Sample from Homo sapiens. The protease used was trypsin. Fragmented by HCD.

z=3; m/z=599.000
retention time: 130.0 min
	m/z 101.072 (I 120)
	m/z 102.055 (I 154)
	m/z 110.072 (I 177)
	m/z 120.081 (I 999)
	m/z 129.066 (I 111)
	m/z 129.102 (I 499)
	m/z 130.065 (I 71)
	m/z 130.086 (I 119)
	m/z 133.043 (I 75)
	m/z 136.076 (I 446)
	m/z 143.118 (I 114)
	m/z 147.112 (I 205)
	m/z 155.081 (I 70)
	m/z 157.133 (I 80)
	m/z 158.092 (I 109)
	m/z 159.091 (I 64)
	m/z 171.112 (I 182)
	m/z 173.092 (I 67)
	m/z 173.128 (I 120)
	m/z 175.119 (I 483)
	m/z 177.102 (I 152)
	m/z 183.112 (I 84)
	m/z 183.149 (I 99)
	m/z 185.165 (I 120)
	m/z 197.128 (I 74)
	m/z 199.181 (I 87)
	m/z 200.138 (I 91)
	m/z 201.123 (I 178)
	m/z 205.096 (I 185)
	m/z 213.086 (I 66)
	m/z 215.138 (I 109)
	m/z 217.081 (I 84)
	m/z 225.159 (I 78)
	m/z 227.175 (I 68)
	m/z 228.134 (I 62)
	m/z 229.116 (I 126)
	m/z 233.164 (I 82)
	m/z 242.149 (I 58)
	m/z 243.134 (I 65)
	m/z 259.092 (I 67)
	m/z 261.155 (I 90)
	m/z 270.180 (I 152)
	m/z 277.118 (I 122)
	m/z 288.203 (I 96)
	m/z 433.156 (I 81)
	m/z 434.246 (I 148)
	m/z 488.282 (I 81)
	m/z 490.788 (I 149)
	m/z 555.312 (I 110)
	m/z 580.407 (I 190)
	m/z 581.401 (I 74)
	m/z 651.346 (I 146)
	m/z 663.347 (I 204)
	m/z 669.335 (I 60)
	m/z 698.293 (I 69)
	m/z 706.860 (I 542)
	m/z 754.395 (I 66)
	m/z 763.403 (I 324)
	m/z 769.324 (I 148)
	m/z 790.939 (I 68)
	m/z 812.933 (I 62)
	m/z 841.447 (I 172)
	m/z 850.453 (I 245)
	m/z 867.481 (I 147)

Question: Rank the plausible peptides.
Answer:
1. LGVISSEELPLYYRR, 99%

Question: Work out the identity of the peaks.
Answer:
* 175.12 = y1+
* 867.48 = y6+
* 434.25 = y6++
* 490.79 = y7++
* 555.31 = y8++
* 663.35 = y10++
* 706.86 = y11++
* 763.40 = y12++
* 812.93 = y13++
* 841.45 = y14++
* 171.11 = b2+
* 270.18 = b3+
* 158.09 = y1-NH3+
* 850.45 = y6-NH3+
* 754.40 = y12-H2O++
* 143.12 = a2+
* 433.16 = int(SSEE)
* 102.06 = Imm-E
* 136.08 = Imm-Y

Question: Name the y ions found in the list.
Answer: y1, y6, y7, y8, y10, y11, y12, y13 and y14.

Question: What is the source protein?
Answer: Tetratricopeptide repeat protein 14 (TTC14, Q96N46), residues 221 to 235.

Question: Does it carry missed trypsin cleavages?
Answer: The number of missed sites is 1: after R14.